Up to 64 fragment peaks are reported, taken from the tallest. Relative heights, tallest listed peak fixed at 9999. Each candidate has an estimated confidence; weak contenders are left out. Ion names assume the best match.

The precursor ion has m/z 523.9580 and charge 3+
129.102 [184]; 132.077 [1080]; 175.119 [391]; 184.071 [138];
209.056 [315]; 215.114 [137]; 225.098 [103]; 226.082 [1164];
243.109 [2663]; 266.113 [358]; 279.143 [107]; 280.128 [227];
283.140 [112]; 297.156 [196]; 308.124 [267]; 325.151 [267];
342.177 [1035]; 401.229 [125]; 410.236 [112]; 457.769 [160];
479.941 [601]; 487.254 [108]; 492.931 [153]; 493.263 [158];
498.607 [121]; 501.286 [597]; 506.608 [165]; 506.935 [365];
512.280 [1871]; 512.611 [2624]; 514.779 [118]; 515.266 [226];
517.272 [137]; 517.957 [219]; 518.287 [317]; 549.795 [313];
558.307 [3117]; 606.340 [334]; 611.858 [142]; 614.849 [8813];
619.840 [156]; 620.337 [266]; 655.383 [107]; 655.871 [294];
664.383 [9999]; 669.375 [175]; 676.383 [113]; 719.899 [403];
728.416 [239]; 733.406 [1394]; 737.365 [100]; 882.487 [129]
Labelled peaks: 175.119 is y1; 401.229 is y6^2; 457.769 is y7^2; 501.286 is y8^2; 558.307 is y9^2; 614.849 is y10^2; 410.236 is y10^3; 664.383 is y11^2; 728.416 is y12^2; 243.109 is b2; 342.177 is b3; 549.795 is y9-NH3^2; 606.340 is y10-NH3^2; 655.383 is y11-H2O^2; 655.871 is y11-NH3^2; 719.899 is y12-NH3^2; 225.098 is b2-H2O; 226.082 is b2-NH3; 325.151 is b3-NH3; 215.114 is a2; 517.957 is prec-H2O^3; 518.287 is prec-NH3^3
Match: NQVINSLAVYRHR [almost certain, 99%]
PTMs: none; Bonds covered: 8 of 12; Order not shown by the fragments: A8-H12

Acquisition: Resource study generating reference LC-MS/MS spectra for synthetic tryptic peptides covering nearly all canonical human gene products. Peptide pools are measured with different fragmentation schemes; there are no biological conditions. Sample conditions: run type: standard. Fragmentation: HCD. Origin: chemical peptide synthesis.